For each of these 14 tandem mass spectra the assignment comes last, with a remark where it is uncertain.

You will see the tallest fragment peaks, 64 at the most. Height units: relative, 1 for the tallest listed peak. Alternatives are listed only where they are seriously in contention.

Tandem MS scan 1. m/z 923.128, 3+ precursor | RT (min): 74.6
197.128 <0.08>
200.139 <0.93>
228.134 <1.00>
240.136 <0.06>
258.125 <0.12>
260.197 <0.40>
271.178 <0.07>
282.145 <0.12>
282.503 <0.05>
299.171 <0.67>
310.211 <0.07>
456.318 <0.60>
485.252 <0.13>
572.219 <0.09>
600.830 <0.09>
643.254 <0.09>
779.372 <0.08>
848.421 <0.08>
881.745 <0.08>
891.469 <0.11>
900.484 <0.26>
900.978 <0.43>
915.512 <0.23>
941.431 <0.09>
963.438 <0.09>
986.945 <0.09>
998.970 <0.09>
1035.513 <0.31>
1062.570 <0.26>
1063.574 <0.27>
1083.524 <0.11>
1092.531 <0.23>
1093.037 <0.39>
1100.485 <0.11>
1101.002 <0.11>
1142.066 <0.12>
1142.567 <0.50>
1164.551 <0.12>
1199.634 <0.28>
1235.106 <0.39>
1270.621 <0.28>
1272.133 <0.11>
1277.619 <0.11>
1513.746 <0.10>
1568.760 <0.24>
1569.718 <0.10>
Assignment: NLAWVDSDQLLYQHFWC[Carbamidomethyl]LPVIK and a sodium ion in place of a proton (+21.982 Da), position not fixed by the fragments (prob. 90%)
Protein match: Large ribosomal subunit protein mL37 (MRPL37, Q9BZE1)
Labelled peaks:
228.134: b2
200.139: a2
299.171: b3
456.318: y4
260.197: y2
1093.037: y17++ M+1
1235.106: y19++
1270.621: y20++
1199.634: y9
1092.531: y17++
915.512: y7
485.252: b4
1142.066: y18++
258.125: internal AW
282.145: b3-NH3
1277.619: b11
1083.524: y17-H2O++
197.128: internal PV
271.178: a3
310.211: internal LPV

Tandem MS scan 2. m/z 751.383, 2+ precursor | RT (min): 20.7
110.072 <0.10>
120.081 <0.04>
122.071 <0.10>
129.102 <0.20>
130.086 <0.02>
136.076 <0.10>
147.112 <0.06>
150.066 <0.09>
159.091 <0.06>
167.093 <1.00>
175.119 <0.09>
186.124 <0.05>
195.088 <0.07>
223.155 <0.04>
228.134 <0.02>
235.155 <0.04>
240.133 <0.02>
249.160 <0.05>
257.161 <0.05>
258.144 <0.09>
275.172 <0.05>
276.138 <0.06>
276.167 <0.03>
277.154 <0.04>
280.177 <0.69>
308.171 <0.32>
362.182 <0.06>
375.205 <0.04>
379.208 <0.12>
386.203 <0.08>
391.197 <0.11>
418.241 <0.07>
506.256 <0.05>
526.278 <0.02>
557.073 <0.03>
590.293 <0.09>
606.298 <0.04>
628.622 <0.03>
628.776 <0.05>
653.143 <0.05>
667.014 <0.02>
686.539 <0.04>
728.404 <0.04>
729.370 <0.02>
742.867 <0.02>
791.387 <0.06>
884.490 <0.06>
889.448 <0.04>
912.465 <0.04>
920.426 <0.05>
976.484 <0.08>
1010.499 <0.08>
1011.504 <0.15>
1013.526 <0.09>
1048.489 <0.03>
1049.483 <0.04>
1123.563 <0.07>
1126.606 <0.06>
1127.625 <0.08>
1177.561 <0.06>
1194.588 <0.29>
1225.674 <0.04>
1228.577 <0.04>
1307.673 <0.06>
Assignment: [Carbamidomethyl]-HIAFSGNKWEQK (prob. 55%) / H[Carbamidomethyl]IAFSGNKWEQK (prob. 35%)
Positional isomers that this scan does not fully resolve.
Protein match: Large ribosomal subunit protein uL13m (MRPL13, Q9BYD1)
Labelled peaks, assuming the first:
167.093: a1
280.177: a2
308.171: b2
1194.588: y10
129.102: y1-H2O
379.208: b3
110.072: immonium H
258.144: y2-NH3
590.293: y4
386.203: y3-H2O
976.484: y8
195.088: b1
1307.673: y11
147.112: y1
1177.561: y10-NH3
159.091: immonium W
275.172: y2
257.161: y2-H2O
889.448: y7
120.081: immonium F
912.465: b8
742.867: p-NH3++
526.278: b4
130.086: y1-NH3

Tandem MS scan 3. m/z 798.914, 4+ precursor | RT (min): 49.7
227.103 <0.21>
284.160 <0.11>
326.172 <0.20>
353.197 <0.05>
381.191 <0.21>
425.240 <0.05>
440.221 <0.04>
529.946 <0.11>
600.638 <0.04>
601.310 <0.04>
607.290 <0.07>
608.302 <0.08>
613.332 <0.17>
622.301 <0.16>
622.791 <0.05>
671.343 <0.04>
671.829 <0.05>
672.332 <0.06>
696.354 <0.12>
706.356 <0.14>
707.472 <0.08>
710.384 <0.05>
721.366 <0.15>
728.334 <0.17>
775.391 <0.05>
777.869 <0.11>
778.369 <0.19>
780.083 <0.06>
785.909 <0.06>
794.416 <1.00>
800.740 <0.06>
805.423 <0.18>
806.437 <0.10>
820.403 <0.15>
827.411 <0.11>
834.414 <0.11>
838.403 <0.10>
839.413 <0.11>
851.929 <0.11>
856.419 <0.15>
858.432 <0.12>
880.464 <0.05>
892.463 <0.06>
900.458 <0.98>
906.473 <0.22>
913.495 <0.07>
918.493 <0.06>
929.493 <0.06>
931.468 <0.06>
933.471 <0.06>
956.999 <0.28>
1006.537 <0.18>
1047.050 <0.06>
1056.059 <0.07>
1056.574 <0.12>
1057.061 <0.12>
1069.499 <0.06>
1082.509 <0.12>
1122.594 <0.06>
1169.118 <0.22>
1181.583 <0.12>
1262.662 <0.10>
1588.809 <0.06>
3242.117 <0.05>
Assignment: TSLSSPPWPEVVLPDPVEETRH[Carbamidomethyl]HAEVVK (prob. 15%) / TSLSSPPWPEVVLPDPVEETRHH[Carbamidomethyl]AEVVK (prob. 15%) / TSLSSPPWPEVVLPDPVEE[Carbamidomethyl]TRHHAEVVK (prob. 5%) / TSLSSPPWPEVVLPDPVEETRHHAE[Carbamidomethyl]VVK (prob. 5%)
Positional isomers that this scan does not fully resolve.
Labelled peaks, assuming the first:
794.416: y13++
900.458: y15++
956.999: y16++
906.473: y23+++
1169.118: y20++
381.191: internal PPW
227.103: internal PE
326.172: internal PEV
1006.537: y17++
856.419: b8
706.356: internal PPWPEV
696.354: y11++
1181.583: b11
1082.509: b10
284.160: b3-H2O
851.929: y14++
529.946: y13+++
1262.662: y10
838.403: b8-H2O
607.290: internal PPWPE
1056.059: y18++
785.909: y13-NH3++
1047.050: y18-H2O++
425.240: internal PEVV
600.638: y15+++

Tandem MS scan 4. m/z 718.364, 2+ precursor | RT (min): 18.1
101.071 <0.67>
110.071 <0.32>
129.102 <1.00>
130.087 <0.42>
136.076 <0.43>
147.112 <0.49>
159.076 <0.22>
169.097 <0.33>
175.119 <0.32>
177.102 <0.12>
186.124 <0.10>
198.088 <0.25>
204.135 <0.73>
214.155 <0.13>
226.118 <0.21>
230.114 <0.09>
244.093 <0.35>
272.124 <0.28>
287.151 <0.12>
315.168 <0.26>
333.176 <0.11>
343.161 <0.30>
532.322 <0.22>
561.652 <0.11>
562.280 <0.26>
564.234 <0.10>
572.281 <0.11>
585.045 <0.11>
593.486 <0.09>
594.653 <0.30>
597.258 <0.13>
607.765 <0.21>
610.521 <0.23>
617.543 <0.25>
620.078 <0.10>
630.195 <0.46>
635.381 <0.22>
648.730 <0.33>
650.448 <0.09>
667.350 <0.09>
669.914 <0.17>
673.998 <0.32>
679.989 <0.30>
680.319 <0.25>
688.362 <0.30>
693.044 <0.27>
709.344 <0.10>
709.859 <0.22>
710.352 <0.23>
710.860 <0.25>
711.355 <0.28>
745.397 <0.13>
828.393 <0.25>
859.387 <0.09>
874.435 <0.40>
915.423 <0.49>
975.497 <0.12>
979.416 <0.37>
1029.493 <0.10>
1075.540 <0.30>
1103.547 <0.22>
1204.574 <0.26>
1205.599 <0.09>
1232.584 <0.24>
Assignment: GFRE[Carbamidomethyl]VVETQEGK (prob. 45%) / [Carbamidomethyl]-GFREVVETQEGK (prob. 10%) / GFREVVE[Carbamidomethyl]TQEGK (prob. 5%)
Positional isomers that this scan does not fully resolve.
Labelled peaks, assuming the first:
129.102: y1-H2O
204.135: y2
101.071: immonium Q
147.112: y1
130.087: y1-NH3
874.435: b7
1075.540: y9
562.280: y5
315.168: y3-H2O
1232.584: b10
709.859: p-NH3++
1103.547: b9
745.397: b6
177.102: a2
975.497: b8
333.176: y3
709.344: p-H2O++
186.124: y2-H2O

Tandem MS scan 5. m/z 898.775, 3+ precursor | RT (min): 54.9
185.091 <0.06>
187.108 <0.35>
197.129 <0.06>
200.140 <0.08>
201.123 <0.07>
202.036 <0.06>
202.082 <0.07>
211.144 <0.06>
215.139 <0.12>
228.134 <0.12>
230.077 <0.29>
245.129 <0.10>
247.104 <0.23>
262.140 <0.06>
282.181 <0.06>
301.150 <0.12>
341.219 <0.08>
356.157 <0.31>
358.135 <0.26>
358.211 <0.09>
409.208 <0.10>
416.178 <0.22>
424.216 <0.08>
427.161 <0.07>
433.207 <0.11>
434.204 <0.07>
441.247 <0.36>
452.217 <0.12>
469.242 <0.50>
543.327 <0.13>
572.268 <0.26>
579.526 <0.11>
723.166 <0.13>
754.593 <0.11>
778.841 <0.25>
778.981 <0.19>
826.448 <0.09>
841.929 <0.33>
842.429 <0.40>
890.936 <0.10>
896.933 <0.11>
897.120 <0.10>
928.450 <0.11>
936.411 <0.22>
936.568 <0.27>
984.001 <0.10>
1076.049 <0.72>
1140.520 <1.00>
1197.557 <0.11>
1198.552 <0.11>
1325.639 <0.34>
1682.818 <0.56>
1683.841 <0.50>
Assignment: SVNDQPSGNLPFLK[Carbamidomethyl]PDDIQYFDK (prob. 75%)
Labelled peaks:
1140.520: y9
1076.049: y18++
469.242: internal PSGNL
842.429: y13++ M+1
187.108: b2
1325.639: y10
841.929: y13++
356.157: internal PSGN
230.077: internal ND
358.135: internal NDQ
572.268: y4
416.178: b4
543.327: internal PFLK[Carbamidomethyl]
301.150: b3
228.134: internal NL
928.450: y7
409.208: y3
984.001: y16++
245.129: internal PF
358.211: internal LPF
200.140: internal NL-CO
202.082: internal ND-CO
262.140: y2
185.091: internal PS
211.144: internal LP

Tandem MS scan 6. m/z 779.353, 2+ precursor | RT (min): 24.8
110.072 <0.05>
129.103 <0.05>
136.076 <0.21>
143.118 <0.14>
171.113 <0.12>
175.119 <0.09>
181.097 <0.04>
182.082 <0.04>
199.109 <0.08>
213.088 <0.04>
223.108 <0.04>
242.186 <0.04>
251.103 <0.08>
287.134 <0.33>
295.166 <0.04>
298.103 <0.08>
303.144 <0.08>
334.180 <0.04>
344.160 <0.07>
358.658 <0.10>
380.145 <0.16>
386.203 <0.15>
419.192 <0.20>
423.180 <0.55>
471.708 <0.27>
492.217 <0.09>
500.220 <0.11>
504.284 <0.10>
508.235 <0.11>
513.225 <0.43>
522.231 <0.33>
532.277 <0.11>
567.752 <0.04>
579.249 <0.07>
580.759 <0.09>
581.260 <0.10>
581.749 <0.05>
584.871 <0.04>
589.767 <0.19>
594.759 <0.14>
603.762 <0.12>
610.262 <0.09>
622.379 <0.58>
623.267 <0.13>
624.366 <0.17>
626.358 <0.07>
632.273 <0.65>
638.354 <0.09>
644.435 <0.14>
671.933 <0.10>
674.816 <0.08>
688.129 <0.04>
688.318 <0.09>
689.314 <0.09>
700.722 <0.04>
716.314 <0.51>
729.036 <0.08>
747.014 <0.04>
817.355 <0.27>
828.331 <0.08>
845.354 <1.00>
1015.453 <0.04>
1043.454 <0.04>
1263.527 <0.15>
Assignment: [Carbamidomethyl]-YRDSHEPTYGIY (prob. 45%) / YRD[Carbamidomethyl]SHEPTYGIY (prob. 25%)
Positional isomers that this scan does not fully resolve.
Labelled peaks, assuming the first:
845.354: b6
632.273: b10++
423.180: b6++
716.314: b5
513.225: b8-H2O++
522.231: b8++
817.355: a6
471.708: b7++
136.076: immonium Y
419.192: internal PTYG
1263.527: b10
143.118: internal GI-CO
594.759: b9-H2O++
623.267: b10-H2O++
603.762: b9++
171.113: internal GI
532.277: internal PTYGI
492.217: b3
688.318: a5
199.109: internal PT
828.331: b6-NH3
579.249: b4
110.072: immonium H
182.082: y1
295.166: y2
1043.454: b8
1015.453: a8
181.097: internal PT-H2O

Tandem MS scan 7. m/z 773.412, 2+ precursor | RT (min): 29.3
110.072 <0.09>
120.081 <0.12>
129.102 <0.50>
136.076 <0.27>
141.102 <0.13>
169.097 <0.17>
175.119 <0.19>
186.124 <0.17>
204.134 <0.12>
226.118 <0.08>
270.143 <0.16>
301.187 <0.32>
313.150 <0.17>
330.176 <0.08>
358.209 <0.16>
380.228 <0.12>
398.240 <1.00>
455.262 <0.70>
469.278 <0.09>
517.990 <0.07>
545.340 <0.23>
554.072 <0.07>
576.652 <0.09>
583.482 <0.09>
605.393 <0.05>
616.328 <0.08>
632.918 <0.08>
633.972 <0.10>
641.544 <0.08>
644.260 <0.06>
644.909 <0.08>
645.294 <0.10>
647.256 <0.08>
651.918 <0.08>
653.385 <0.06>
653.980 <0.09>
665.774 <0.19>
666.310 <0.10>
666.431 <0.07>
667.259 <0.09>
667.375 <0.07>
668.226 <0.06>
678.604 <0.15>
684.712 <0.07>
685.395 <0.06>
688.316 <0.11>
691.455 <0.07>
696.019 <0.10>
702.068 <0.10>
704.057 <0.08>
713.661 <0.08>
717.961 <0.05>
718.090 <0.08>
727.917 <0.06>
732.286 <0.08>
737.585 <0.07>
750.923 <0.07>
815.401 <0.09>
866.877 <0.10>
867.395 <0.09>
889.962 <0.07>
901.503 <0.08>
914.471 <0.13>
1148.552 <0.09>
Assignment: SGK[Carbamidomethyl]WEGLVYAPPGK (prob. 45%) / [Carbamidomethyl]-SGKWEGLVYAPPGK (prob. 25%)
Positional isomers that this scan does not fully resolve.
Labelled peaks, assuming the first:
398.240: y4
129.102: y1-H2O
301.187: y3
136.076: immonium Y
313.150: b3-NH3
186.124: y2-H2O
914.471: b8
204.134: y2
380.228: y4-H2O
645.294: b5
815.401: b7
469.278: y5
1148.552: b10
901.503: y9
330.176: b3

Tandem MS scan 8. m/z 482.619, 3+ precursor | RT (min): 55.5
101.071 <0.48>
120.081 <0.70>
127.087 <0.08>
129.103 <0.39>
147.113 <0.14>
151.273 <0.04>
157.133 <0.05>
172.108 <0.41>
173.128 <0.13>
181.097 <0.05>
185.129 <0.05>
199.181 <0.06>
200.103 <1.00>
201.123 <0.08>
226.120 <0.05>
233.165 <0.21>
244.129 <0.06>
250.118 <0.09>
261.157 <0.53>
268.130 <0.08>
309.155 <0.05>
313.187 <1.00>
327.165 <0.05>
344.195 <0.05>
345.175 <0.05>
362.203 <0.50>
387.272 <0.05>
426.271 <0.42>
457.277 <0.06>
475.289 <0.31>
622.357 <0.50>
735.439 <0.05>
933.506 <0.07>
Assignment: [Carbamidomethyl]-AAILPTSIFLTNK (prob. 75%)
Labelled peaks:
313.187: b3
200.103: b2
120.081: immonium F
261.157: y2
362.203: y3
622.357: y5
101.071: a1
426.271: b4
172.108: a2
129.103: y1-H2O
475.289: y4
147.113: y1
173.128: internal SI-CO
201.123: internal SI
457.277: y4-H2O
244.129: y2-NH3
185.129: internal AI
344.195: y3-H2O
157.133: internal AI-CO
735.439: y6
345.175: y3-NH3

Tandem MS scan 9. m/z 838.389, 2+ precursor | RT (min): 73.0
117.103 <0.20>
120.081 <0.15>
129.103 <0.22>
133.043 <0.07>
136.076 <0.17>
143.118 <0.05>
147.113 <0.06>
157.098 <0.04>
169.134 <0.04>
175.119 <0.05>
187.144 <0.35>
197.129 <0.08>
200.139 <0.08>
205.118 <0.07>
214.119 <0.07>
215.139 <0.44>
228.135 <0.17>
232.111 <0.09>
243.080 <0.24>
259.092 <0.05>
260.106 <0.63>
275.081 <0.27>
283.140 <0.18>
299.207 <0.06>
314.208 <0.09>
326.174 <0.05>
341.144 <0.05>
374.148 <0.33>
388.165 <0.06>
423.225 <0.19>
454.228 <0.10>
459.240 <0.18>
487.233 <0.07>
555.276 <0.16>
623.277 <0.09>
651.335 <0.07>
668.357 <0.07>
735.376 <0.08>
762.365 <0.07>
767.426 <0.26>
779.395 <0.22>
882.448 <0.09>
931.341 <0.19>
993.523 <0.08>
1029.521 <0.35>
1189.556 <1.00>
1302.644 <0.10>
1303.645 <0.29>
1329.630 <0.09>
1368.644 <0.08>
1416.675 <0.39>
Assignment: not identified

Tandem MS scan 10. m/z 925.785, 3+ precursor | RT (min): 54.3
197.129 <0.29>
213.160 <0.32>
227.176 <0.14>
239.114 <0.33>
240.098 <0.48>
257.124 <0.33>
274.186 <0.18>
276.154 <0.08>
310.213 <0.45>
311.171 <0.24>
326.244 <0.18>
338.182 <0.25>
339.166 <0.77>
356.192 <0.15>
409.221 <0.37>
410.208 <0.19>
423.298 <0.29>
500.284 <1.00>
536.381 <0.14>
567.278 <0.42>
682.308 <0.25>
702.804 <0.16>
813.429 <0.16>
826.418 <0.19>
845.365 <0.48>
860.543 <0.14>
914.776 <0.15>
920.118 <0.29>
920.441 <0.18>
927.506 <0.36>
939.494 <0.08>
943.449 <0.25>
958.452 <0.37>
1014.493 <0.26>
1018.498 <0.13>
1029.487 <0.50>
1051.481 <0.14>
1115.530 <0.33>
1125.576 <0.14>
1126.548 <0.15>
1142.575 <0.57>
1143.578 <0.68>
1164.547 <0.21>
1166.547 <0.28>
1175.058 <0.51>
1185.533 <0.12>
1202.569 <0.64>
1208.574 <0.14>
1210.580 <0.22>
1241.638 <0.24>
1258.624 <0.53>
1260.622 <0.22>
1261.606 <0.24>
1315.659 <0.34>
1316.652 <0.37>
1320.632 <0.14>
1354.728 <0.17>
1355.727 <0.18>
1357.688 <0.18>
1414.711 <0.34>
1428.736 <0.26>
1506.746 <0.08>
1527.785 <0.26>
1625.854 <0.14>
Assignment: QQVAPTDDETGKELVLALYDYQEK plus a sodium ion in place of a proton (+21.982 Da), site not determined (prob. 90%)
Protein match: Spectrin alpha chain, non-erythrocytic 1 (SPTAN1, Q13813)
Labelled peaks:
339.166: b3-NH3
1143.578: y9 M+1
1142.575: y9
1175.058: y20++
1029.487: y8
845.365: y6
240.098: b2-NH3
567.278: y4
409.221: b4-H2O
958.452: y7
239.114: b2-H2O
257.124: b2
213.160: internal LV
920.118: p-NH3+++
1166.547: y20-NH3++
682.308: y5
338.182: b3-H2O
1241.638: y10
1210.580: y21++
410.208: b4-NH3
326.244: internal LVL
1355.727: y11 M+1
1354.728: y11
702.804: b13-NH3++
356.192: b3
1018.498: y17++
276.154: y2

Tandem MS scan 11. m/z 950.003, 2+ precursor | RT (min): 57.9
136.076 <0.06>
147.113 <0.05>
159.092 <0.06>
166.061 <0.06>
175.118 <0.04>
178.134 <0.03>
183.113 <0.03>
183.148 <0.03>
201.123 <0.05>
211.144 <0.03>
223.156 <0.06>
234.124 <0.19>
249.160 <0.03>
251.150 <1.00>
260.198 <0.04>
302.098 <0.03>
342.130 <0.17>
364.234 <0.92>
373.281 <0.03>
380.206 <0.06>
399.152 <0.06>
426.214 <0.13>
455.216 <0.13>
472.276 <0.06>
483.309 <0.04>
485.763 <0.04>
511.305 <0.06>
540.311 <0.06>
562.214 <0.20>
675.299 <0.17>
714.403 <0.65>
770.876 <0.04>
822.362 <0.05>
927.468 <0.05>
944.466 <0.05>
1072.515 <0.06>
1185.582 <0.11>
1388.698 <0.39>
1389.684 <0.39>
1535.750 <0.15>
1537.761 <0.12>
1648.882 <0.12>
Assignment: LHLFPDE[Carbamidomethyl]YIPEDILK (prob. 35%) / LHLFPD[Carbamidomethyl]EYIPEDILK (prob. 35%)
Positional isomers that this scan does not fully resolve.
Labelled peaks, assuming the first:
251.150: b2
364.234: b3
714.403: y6
1388.698: y11
562.214: internal PDE[Carbamidomethyl]Y
675.299: internal PDE[Carbamidomethyl]YI
342.130: internal PED
1535.750: y12
455.216: internal IPED
1185.582: b9
223.156: a2
1072.515: b8
511.305: b4
136.076: immonium Y
399.152: internal PDE[Carbamidomethyl]
147.113: y1
483.309: a4
260.198: y2
373.281: y3
302.098: internal DE[Carbamidomethyl]
183.148: internal IP-CO
211.144: internal IP

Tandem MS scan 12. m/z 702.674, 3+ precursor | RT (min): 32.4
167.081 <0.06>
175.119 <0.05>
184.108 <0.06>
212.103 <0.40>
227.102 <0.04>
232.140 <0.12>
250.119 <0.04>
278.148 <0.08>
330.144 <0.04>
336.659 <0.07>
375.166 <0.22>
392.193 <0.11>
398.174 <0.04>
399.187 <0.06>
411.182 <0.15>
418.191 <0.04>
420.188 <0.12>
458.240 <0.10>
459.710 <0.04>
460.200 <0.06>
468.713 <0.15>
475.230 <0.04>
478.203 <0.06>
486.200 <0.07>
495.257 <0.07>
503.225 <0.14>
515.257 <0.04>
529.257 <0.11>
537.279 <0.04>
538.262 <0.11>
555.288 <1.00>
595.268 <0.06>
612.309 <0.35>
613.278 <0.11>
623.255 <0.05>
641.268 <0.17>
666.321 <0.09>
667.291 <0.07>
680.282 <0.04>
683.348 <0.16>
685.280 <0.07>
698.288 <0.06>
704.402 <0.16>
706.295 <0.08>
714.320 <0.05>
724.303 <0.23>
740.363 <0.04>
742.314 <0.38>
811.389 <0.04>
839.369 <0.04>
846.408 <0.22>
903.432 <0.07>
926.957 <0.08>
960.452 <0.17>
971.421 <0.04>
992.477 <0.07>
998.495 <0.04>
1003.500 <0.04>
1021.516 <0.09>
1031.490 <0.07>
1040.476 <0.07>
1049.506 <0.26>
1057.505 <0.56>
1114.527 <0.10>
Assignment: EGPH[Carbamidomethyl]YTPPIPNYQPPEGR (prob. 35%) / [Carbamidomethyl]-EGPHYTPPIPNYQPPEGR (prob. 30%) / E[Carbamidomethyl]GPHYTPPIPNYQPPEGR (prob. 10%)
Positional isomers that this scan does not fully resolve.
Labelled peaks, assuming the first:
555.288: y5
1057.505: y9
212.103: internal PN
742.314: b6
1049.506: b9
724.303: b6-H2O
846.408: y7
375.166: internal PNY
960.452: y8
641.268: b5
683.348: y6
411.182: b7-H2O++
468.713: b8++
503.225: internal PNYQ
232.140: y2
420.188: b7++
529.257: y9++
538.262: y5-NH3
458.240: y4
1021.516: a9
666.321: y6-NH3
278.148: y5++
1031.490: b9-H2O
1040.476: y9-NH3
903.432: y15-NH3++
184.108: internal PN-CO
478.203: b4
623.255: b5-H2O
714.320: a6
175.119: y1
839.369: b7
537.279: y5-H2O
459.710: b8-H2O++
227.102: internal PE

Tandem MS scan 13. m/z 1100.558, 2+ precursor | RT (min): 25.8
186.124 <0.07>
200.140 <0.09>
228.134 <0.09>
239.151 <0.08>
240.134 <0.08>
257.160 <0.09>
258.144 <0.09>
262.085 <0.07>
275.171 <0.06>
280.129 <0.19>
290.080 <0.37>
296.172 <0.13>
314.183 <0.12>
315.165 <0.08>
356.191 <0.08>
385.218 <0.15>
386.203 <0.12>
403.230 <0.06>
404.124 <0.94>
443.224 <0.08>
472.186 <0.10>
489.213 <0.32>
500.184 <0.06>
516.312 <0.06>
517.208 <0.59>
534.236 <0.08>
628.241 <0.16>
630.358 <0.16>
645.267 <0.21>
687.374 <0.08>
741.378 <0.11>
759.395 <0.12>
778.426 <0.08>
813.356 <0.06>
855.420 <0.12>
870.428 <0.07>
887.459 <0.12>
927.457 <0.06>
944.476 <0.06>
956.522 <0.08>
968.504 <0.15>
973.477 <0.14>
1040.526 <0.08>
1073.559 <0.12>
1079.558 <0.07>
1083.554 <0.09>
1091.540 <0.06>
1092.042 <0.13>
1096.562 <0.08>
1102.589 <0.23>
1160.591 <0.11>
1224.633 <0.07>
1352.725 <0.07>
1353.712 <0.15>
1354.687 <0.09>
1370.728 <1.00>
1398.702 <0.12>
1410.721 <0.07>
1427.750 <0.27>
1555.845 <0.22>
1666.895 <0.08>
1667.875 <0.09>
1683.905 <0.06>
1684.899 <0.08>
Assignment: C[Carbamidomethyl]ENIQK[Carbamidomethyl]PLSSVQENIQQK (prob. 75%)
Labelled peaks:
1370.728: y12
404.124: b3
517.208: b4
290.080: b2
489.213: a4
1555.845: y13
645.267: b5
630.358: y5
628.241: b5-NH3
1353.712: y12-NH3
385.218: y3-H2O
1092.042: p-NH3++
386.203: y3-NH3
759.395: y6
1073.559: y9
887.459: y7
314.183: internal QK[Carbamidomethyl]
1160.591: y10
228.134: internal NI
258.144: y2-NH3
257.160: y2-H2O
200.140: internal NI-CO
778.426: y13++
315.165: internal SVQ
1040.526: b8
1684.899: y14 M+1
356.191: internal NIQ
1352.725: y12-H2O
870.428: y7-NH3
262.085: a2
500.184: b4-NH3
813.356: b6-NH3
1683.905: y14
275.171: y2
516.312: y4
403.230: y3
1091.540: p-H2O++

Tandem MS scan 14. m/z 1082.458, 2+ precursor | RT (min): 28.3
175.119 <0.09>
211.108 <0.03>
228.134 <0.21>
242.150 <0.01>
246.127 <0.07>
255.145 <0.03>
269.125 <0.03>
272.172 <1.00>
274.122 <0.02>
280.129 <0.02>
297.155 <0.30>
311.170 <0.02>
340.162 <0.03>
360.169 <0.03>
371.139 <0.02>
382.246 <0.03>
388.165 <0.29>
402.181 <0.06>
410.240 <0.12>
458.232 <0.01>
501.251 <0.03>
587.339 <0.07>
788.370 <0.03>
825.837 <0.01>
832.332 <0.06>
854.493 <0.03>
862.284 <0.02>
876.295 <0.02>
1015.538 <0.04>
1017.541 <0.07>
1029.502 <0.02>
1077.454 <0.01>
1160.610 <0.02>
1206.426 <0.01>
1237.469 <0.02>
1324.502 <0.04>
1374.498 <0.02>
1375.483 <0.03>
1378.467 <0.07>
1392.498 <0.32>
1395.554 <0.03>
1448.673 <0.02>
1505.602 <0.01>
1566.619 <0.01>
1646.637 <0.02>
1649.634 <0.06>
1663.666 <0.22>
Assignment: VQC[Carbamidomethyl]IPGNASC[Carbamidomethyl]C[Propionamide]DC[Carbamidomethyl]GLADPR (prob. 75%)
Labelled peaks:
272.172: y2
388.165: b3
1663.666: y15
228.134: b2
175.119: y1
246.127: internal C[Carbamidomethyl]I-CO
832.332: y15++
402.181: internal QC[Carbamidomethyl]I
1324.502: y11
788.370: y7
1395.554: y12
360.169: a3
255.145: y2-NH3
269.125: internal PGN
501.251: b4
211.108: b2-NH3
340.162: internal PGNA
1646.637: y15-NH3
371.139: b3-NH3
1237.469: y10
274.122: internal C[Carbamidomethyl]I
1566.619: y14
458.232: y4
1077.454: y9
242.150: internal GLA

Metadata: The material is from Homo sapiens. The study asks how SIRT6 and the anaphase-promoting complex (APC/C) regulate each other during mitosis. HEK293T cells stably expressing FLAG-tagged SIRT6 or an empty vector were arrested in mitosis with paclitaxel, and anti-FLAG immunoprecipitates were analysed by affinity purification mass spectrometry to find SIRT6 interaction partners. Sample details: strain: HEK293T; material: cells; treatment: paclitaxel (mitotic arrest); time: mitosis; medium: DMEM with 10% fetal bovine serum; extract: anti-FLAG immunoprecipitation, in-gel digest. Protease used: trypsin. Note that the data were acquired on Q Exactive HF with HCD fragmentation.